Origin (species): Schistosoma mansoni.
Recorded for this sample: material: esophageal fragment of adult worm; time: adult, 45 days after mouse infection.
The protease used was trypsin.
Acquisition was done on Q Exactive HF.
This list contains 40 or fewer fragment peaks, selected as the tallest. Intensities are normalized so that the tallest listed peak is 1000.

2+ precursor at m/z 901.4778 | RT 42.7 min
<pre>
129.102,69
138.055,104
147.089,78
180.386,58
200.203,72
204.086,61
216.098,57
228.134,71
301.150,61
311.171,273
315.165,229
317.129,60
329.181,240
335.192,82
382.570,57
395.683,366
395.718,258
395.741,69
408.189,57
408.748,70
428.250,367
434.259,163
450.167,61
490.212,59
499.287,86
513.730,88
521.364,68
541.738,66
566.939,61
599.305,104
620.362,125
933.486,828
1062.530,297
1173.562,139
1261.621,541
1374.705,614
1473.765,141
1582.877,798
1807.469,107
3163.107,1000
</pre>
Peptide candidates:
- ISQVIAQEPSESVVTSK, 0.99
Modifications: none; Mass error: -3.3 ppm; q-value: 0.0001; Source protein: Nuclear pore protein (G4VTQ5); Species: Schistosoma mansoni; Measured neutral mass: 1800.941 Da; Order not fixed by the main ion series: I1-Q3, A6-Q7, P9-E11, S12-V13, T15-K17
Annotation:
129.102 y1-H2O
216.098 int. SQ
228.134 int. QV
311.171 b3-H2O
315.165 int. SQV
329.181 b3
335.192 y3
428.250 b4
434.259 y4
599.305 int. PSESVV
620.362 y6
933.486 y9
1062.530 y10
1173.562 y11-NH3
1261.621 y12
1374.705 y13
1473.765 y14